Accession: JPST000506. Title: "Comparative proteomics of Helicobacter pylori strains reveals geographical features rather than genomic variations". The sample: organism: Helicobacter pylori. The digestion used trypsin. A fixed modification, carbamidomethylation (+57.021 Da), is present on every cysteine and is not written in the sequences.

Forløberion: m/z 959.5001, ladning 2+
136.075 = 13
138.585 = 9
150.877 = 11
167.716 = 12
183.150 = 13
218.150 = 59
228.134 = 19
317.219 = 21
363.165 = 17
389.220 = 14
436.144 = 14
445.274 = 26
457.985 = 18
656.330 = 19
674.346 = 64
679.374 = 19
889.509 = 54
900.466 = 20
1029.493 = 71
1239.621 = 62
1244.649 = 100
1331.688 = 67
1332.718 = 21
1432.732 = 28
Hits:
1. KTGQATSPEEPIYAQVAK, probable
Mods: none
Formula: C84H136N22O29
Error: +0.7 ppm
Backbone bonds with an ion: 8 of 17
Taxon: Helicobacter pylori
Fragment annotation: y2 +AK 218.150 | y3 +V 317.219 | y4 +Q 445.274 | y6 +YA 679.374 | y8 +PI 889.509 | y11 +PEE 1244.649 | y12 +S 1331.688 | y13 +T 1432.732 | b7 674.346 | b10 +PEE 1029.493 | b12 +PI 1239.621 | b7-H2O 656.330 | internal-QV 228.134 | internal-YAQ 363.165 | Imm-Y 136.075